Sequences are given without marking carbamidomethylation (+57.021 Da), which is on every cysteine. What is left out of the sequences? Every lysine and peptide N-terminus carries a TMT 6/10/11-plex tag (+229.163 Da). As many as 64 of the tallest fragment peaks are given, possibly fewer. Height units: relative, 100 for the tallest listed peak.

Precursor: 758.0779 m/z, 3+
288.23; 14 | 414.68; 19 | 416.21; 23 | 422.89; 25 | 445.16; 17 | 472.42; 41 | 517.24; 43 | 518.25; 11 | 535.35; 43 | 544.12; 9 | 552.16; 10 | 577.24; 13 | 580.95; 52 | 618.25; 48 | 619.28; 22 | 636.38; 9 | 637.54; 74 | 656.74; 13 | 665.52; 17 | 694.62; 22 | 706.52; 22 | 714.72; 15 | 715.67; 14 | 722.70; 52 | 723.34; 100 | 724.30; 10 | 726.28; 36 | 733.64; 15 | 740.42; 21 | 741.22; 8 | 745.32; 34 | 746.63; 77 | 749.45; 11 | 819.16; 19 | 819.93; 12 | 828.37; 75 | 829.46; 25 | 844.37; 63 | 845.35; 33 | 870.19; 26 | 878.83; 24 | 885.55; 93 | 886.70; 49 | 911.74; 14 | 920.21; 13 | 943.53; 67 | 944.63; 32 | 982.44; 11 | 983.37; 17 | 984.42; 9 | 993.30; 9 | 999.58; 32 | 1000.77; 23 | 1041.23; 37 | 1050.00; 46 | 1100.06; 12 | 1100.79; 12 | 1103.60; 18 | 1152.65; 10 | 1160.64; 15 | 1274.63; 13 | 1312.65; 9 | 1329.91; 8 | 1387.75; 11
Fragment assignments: 288.23 [y2 +IR], 517.24 [y4 +TQ], 618.25 [y5 +T], 828.37 [y7 +PI], 414.68 [y7++], 885.55 [y8 +G], 999.58 [y9 +N], 665.52 [y12++ +CGL], 714.72 [y13++ +V], 745.32 [b5], 844.37 [b6 +V], 943.53 [b7 +V], 1103.60 [b8 +C], 1160.64 [b9 +G], 580.95 [b9++], 637.54 [b10++ +L], 1387.75 [b11 +N], 694.62 [b11++], 723.34 [b12++ +G], 878.83 [b15++ +PIT], 993.30 [b17++ +TQ], 1050.00 [b18++ +I], 819.16 [b14-H2O++], 416.21 [y3 or b2], 518.25 [y4 isotope], 619.28 [y5 isotope], 829.46 [y7 isotope], 845.35 [b6 isotope], 886.70 [y8 isotope], 944.63 [b7 isotope], 1000.77 [y9 isotope]
Candidate: EGDTIVVCGLNGPITTQIR
Estimated confidence: confident
Next best: none close
Protein: Eukaryotic translation initiation factor 5B (PAPYR_201, A0ABQ8UV46)
Taxon: Paratrimastix pyriformis

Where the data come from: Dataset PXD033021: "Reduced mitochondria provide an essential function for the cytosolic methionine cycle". The analysed material came from Paratrimastix pyriformis. Sample details: material: cells; tmt channels: differential centrifugation subcellular fractions (LOPIT). Digestion of the proteins employed trypsin. Run on Orbitrap Fusion, fragmented with CID. Fragment m/z values are accurate only to about 0.5.